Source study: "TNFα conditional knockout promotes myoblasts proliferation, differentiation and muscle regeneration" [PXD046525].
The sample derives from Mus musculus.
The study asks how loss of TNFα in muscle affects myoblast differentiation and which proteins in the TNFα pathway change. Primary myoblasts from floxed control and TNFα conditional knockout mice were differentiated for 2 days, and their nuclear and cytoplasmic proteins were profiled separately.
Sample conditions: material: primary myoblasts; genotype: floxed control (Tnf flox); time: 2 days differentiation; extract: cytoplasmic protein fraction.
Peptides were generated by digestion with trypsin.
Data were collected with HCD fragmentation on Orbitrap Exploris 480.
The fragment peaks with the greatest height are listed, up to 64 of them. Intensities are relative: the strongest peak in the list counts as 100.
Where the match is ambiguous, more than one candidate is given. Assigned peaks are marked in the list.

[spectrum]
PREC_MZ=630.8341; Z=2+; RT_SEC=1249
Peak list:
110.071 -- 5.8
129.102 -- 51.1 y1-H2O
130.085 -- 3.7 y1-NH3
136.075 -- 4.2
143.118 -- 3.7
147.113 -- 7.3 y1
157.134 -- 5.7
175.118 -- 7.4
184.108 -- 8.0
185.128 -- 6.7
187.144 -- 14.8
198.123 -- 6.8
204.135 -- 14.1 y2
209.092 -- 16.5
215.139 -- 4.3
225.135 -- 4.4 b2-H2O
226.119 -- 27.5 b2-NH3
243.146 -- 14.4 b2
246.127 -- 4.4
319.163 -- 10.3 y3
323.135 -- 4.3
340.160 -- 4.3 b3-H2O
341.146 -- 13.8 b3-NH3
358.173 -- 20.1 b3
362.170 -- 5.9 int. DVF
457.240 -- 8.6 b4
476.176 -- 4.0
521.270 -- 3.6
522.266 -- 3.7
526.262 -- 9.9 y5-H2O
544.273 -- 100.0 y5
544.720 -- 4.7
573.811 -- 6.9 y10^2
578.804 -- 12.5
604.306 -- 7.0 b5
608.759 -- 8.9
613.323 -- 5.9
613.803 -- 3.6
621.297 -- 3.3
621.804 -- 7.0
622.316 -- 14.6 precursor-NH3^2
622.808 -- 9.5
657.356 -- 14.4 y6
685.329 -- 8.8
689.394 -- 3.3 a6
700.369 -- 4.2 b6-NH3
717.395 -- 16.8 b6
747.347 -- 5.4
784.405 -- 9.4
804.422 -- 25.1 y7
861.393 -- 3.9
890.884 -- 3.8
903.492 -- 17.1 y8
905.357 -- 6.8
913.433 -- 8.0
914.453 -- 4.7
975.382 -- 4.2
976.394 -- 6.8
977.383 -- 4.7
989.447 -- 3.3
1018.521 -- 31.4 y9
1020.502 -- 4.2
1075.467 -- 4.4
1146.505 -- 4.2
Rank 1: NKDVFIPQDGK - very high
Mods: none
Error: +2.1 ppm
Intensity explained: 64%
Backbone bonds with an ion: 9 of 10
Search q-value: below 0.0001
From protein: Cysteine--tRNA ligase, cytoplasmic (Cars1, Q9ER72)
Residues: 121-131
Taxon: Mus musculus
Observed mass: 1259.654 Da